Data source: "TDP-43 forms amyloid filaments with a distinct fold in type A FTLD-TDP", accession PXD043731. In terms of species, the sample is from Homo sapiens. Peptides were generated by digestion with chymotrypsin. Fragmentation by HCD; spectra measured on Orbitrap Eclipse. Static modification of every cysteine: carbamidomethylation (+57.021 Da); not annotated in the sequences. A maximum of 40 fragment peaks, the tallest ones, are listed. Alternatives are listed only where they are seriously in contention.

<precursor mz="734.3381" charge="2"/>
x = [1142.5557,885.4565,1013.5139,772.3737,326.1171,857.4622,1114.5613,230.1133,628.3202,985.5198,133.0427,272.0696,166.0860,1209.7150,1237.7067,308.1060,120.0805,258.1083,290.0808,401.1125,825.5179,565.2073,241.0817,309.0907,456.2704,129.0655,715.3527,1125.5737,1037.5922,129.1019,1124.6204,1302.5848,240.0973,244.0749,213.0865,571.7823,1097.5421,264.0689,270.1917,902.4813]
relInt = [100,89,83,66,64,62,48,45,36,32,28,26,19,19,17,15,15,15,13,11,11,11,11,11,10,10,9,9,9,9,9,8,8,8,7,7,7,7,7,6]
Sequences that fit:
1) RLWGDSGIQECF, 99%
Precursor mass error: +0.3 ppm
Explained intensity: 84%
Cleavages seen: 9 of 11
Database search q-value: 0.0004
Source protein: Guanine nucleotide-binding protein G(o) subunit alpha (GNAO1, P09471)
Protein's organism: Homo sapiens
Observed mass: 1466.662 Da
Termini: one end was not made by the enzyme
Stretches of unproven order: R1-L2, G4-D5
Annotation: Imm-F (120.0805), Imm-C(cam) (133.0427), y1 (166.0860), QE-CO internal (230.1133), QE-H2O internal (240.0973), QE internal (258.1083), b2 (270.1917), EC-H2O internal (272.0696), EC internal (290.0808), y2-H2O (308.1060), y2 (326.1171), b3 (456.2704), y4-H2O (565.2073), b10²⁺ (571.7823), b5 (628.3202), b6 (715.3527), b7 (772.3737), a8 (857.4622), b8 (885.4565), a9 (985.5198), b9 (1013.5139), a10 (1114.5613), b10 (1142.5557), b11 (1302.5848)